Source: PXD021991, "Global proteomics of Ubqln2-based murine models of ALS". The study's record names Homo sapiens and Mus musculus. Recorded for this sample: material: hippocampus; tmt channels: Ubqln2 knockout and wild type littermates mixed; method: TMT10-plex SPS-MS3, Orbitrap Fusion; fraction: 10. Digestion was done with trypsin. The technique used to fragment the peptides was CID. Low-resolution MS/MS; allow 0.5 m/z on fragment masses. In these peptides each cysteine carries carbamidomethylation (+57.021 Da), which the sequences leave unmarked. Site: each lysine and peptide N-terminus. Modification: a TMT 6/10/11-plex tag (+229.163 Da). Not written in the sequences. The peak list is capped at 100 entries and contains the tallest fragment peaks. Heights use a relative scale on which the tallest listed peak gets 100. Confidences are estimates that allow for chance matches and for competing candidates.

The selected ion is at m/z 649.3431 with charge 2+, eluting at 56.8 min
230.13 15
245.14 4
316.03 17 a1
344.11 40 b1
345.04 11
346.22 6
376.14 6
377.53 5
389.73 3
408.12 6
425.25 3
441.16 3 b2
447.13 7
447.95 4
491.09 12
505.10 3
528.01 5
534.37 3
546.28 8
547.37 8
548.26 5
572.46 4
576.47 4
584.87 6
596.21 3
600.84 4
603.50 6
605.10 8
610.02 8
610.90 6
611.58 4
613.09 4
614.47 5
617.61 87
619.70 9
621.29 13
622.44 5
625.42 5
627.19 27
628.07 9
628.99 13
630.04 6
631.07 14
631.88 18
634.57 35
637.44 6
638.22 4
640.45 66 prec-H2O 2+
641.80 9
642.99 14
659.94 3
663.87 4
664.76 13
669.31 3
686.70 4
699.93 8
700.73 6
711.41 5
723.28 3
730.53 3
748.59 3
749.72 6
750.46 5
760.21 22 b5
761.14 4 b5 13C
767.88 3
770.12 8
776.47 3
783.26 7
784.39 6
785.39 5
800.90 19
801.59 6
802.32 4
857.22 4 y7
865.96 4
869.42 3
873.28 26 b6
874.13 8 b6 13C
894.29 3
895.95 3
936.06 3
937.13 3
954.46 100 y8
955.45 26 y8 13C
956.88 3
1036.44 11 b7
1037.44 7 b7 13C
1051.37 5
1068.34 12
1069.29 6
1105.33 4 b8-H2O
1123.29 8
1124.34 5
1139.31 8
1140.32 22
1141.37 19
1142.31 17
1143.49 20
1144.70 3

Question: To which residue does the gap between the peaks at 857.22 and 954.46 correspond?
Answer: The difference is 97.24, which corresponds to proline (P), residue mass 97.05.

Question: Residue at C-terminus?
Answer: Arginine, written R.

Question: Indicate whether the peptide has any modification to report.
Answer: No, none to report.

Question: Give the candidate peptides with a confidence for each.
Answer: NPSTMLYSR
Chance of being right: 0.99

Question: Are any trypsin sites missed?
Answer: Missed sites: 0.

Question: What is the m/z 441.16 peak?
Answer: m/z 441.16 is due to b2, that is, the first 2 residues (NP), charge 1+.